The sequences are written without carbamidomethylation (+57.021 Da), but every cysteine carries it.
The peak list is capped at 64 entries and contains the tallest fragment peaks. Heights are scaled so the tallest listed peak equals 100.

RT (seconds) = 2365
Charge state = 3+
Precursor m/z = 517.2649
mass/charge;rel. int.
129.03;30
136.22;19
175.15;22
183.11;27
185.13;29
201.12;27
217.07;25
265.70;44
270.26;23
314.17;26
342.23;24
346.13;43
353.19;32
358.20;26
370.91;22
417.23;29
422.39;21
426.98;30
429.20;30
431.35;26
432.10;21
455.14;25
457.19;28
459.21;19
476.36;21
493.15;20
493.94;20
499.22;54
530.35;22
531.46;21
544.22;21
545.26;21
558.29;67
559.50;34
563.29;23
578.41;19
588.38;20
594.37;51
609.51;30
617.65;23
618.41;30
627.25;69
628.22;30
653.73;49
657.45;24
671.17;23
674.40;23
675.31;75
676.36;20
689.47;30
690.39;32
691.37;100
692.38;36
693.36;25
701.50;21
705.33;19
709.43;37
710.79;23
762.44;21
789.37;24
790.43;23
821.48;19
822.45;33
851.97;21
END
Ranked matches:
* ISMPIM[+15.9949]VAPTAM[+15.9949]QK (prob. 0.90)
* ISM[+15.9949]PIMVAPTAM[+15.9949]QK (prob. 0.10)
Modifications: oxidation on M6 and oxidation on M12; Elemental formula: C66H116N16O20S3; Calculated monoisotopic mass: 1548.7714 Da; Intensity explained: 27%; Bond coverage: 7 of 13
Peak identities, assuming the first: 183.11 [b2-H2O]; 201.12 [b2]; 314.17 [b3-H2O]; 422.39 [y3 or y8-H2O++]; 429.20 [b4]; 431.35 [y8++]; 493.15 [y4]; 594.37 [y5]; 674.40 [y6-NH3]; 675.31 [y12++]; 689.47 [b6]; 691.37 [y6]; 692.38 [y6 M+1]; 762.44 [y7]

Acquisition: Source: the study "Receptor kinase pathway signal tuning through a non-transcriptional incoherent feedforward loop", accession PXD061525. The sample is from Arabidopsis thaliana. Recorded for this sample: treatment: CLE45 peptide; material: roots; dose: 20 nM; time: 3 h treatment; extract: anti-GFP immunoprecipitate, gel lane 15-250 kDa. Digestion of the proteins employed trypsin. Run on Orbitrap Fusion. The fragment scans are low resolution (about ±0.5 m/z).